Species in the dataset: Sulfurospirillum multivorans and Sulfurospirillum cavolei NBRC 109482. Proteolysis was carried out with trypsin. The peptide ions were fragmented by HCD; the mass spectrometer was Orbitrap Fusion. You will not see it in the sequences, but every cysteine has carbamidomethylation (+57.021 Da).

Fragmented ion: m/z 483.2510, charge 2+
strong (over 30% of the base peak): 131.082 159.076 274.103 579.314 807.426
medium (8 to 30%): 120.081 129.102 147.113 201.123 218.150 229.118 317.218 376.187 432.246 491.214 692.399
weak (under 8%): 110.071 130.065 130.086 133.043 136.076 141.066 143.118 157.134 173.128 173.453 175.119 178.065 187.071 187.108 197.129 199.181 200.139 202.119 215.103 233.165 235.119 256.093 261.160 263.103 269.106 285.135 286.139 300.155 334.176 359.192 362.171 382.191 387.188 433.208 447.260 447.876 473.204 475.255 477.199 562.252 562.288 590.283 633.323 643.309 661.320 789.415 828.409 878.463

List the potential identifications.
SADLFDVAK [high]

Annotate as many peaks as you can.
- immonium F, 120.081
- y1-H2O, 129.102
- y1-NH3, 130.086
- a2, 131.082
- b2-H2O, 141.066
- y1, 147.113
- b2, 159.076
- internal AD, 187.071
- internal DV-CO, 187.108
- y2-H2O, 200.139
- y2-NH3, 201.123
- internal DV, 215.103
- y2, 218.150
- internal DL, 229.118
- internal LF-CO, 233.165
- b3-H2O, 256.093
- internal LF, 261.160
- internal FD, 263.103
- b3, 274.103
- internal DVA, 286.139
- internal ADL, 300.155
- y3, 317.218
- a4, 359.192
- internal FDV, 362.171
- internal DLF, 376.187
- b4, 387.188
- y4, 432.246
- internal FDVA, 433.208
- internal LFDV, 475.255
- internal DLFD, 491.214
- y5-NH3, 562.288
- y5, 579.314
- y6, 692.399
- y7-H2O, 789.415
- y7, 807.426
- y8, 878.463

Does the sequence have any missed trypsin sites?
None were missed.

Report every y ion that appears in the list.
y1, y2, y3, y4, y5, y6, y7 and y8.